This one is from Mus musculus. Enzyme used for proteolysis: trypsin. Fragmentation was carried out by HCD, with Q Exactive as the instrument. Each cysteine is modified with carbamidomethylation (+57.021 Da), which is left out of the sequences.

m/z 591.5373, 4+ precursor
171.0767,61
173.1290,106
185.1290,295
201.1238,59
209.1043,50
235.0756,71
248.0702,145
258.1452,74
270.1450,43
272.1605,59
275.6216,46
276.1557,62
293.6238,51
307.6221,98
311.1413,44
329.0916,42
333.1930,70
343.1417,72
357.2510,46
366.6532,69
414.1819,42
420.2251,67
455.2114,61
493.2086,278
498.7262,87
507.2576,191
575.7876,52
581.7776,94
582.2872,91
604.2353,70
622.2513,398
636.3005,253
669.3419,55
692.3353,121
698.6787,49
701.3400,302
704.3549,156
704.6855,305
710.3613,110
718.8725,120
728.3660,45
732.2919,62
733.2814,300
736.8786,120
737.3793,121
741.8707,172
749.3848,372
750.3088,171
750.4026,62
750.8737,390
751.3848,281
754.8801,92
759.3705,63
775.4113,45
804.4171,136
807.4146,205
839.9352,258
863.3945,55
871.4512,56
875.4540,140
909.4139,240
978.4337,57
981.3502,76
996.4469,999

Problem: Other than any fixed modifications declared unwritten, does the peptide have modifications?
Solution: Yes. Present: oxidation on M2.

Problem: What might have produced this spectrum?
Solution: SM[+15.9949]QNHAAVFRVGSVLQEGCEK, probability 0.99

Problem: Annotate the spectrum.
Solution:
276.1557: y(2)
493.2086: y(4)
622.2513: y(5)
750.3088: y(6)
863.3945: y(7)
754.8801: y(13)^2
804.4171: y(14)^2
839.9352: y(15)^2
875.4540: y(16)^2
710.3613: y(19)^3
759.3705: y(20)^3
235.0756: b(2)
307.6221: b(5)^2
343.1417: b(6)^2
701.3400: b(13)^2
750.8737: b(14)^2
807.4146: b(15)^2
871.4512: b(16)^2
258.1452: y(2)-18
604.2353: y(5)-18
733.2814: y(6)-17
366.6532: y(6)-18^2
171.0767: b(2)-64
692.3353: b(13)-18^2
741.8707: b(14)-18^2
209.1043: internal HA

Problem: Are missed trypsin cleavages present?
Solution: After R10; 1 in total.

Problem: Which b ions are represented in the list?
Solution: b2, b5, b6, b13, b14, b15 and b16.